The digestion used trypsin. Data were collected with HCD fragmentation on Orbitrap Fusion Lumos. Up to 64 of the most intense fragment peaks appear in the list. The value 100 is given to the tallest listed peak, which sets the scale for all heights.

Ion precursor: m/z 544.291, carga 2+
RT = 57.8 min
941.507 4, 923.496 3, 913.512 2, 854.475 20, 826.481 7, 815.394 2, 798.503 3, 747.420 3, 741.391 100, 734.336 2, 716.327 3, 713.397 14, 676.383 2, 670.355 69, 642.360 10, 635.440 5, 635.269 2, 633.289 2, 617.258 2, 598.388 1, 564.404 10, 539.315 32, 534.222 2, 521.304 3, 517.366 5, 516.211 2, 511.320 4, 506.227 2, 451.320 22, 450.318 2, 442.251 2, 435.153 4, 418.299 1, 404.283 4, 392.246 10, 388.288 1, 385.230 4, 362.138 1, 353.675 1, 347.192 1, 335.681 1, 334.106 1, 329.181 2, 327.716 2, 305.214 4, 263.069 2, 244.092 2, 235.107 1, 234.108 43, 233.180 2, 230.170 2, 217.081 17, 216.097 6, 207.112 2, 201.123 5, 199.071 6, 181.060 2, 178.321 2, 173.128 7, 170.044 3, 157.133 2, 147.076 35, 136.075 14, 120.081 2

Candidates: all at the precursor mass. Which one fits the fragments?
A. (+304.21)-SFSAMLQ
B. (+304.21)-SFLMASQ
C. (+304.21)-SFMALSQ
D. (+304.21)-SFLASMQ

Answer: C
Matched b and y ions by option: 4 for A, 6 for B, 9 for C and 4 for D.

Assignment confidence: very high
Peak annotations: y1 = 147.076; y2 = 234.108; y3 = 347.192; b1 = 392.246; b2 = 539.315; b3 = 670.355; b4 = 741.391; b5 = 854.475; b6 = 941.507; y2-H2O = 216.097; y2-NH3 = 217.081; y3-H2O = 329.181; b2-H2O = 521.304; b6-H2O = 923.496; a2 = 511.320; a3 = 642.360; a4 = 713.397; a5 = 826.481; a6 = 913.512; int(LS-CO) = 173.128; int(LS) = 201.123; Imm-F = 120.081; intact tag = 305.214